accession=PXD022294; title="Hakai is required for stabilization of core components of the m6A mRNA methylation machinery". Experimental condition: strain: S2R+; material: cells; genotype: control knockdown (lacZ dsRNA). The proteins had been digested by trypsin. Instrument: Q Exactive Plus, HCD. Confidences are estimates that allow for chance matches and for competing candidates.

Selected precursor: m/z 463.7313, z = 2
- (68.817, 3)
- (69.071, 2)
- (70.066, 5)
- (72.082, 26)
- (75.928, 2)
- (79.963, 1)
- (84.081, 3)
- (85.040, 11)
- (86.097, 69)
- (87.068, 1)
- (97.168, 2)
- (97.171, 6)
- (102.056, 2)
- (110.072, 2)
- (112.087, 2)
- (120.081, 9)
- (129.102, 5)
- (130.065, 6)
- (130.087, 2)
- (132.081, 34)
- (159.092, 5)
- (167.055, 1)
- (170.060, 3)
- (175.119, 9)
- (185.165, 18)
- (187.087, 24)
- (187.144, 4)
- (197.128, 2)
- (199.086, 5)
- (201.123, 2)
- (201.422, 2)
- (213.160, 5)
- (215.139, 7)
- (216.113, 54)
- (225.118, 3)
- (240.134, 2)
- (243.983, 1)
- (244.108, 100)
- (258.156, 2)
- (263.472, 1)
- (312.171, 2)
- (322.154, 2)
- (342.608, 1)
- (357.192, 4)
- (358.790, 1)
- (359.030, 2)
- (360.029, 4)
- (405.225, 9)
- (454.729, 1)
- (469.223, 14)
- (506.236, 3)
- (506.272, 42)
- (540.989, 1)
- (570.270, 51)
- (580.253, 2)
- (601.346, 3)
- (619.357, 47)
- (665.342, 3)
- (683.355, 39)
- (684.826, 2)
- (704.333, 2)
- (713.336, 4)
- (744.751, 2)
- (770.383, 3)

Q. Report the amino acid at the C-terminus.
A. R = arginine.

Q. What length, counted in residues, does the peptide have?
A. Residues: 7.

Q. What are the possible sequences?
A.
#1 GWITFM[+15.9949]R - 0.99

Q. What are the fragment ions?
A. y1 = 175.119; y2 = 322.154; y3 = 469.223; y4 = 570.270; y5 = 683.355; b2 = 244.108; b3 = 357.192; y2-CH4SO = 258.156; y3-CH4SO = 405.225; y4-CH4SO = 506.272; y5-CH4SO = 619.357; y5-H2O = 665.342; a2 = 216.113; precursor-H2O(2+) = 454.729; IT-CO internal = 187.144; IT-H2O internal = 197.128; IT internal = 215.139; imm(L/I) = 86.097; imm(R-NH3) = 112.087; imm(F) = 120.081; imm(W) = 159.092